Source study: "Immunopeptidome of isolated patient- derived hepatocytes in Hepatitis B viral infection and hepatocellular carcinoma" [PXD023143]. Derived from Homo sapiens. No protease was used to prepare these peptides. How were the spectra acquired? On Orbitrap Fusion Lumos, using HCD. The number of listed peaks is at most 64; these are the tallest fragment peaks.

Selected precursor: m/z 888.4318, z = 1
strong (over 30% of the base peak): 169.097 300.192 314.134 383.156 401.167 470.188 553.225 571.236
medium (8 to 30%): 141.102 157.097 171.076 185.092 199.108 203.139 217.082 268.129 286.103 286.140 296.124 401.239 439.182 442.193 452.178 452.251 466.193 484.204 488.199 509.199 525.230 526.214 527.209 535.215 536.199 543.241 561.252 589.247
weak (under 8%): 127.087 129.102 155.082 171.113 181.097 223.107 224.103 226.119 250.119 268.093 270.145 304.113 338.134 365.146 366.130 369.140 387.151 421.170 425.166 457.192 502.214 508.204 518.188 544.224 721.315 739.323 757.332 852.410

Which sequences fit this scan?
SPTDSTPAL [0.99]

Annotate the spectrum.
  203.139 y2
  300.192 y3
  401.239 y4
  185.092 b2
  286.140 b3
  401.167 b4
  488.199 b5
  589.247 b6
  757.332 b8
  383.156 b4-18
  470.188 b5-18
  571.236 b6-18
  739.323 b8-18
  157.097 a2
  561.252 a6
  141.102 internal PA-28
  169.097 internal PA
  171.113 internal PT-28
  181.097 internal PT-18
  199.108 internal PT
  217.082 internal TD
  270.145 internal TPA
  286.103 internal TDS-18
  296.124 internal PTD-18
  304.113 internal TDS
  314.134 internal PTD
  502.214 internal PTDST